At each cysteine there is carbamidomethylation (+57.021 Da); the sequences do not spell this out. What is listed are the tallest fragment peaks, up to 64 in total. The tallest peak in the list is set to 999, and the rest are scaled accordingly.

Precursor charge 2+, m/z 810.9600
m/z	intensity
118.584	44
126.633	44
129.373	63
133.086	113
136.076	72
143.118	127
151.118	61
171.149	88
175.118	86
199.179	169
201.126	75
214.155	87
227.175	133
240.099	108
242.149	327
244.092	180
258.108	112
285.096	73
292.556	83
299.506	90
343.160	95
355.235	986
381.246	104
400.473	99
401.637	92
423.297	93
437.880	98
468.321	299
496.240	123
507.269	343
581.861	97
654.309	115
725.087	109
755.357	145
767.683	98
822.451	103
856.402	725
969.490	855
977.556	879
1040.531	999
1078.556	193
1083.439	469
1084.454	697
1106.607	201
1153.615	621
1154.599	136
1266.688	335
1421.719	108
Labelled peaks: 1040.531 y10 | 355.235 b3 | 969.490 y9 | 856.402 y8 | 1153.615 y11 | 1266.688 y12 | 242.149 internal LQ | 468.321 b4 | 199.179 a2 | 755.357 y7 | 227.175 b2 | 496.240 y4 | 654.309 y6 | 214.155 internal LQ-CO | 136.076 Y immonium
Assignment: LLQILAITTGTYADK, probability 0.99
Precursor error: -4.9 ppm | Share of listed intensity explained: 53% | Protein's organism: Homo sapiens | Observed mass: 1619.905 Da | Order not fixed by the main ion series: G10-T11, Y12-K15

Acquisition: The sample was obtained from Homo sapiens. The protein sample was treated with trypsin for digestion. The fragmentation method was HCD.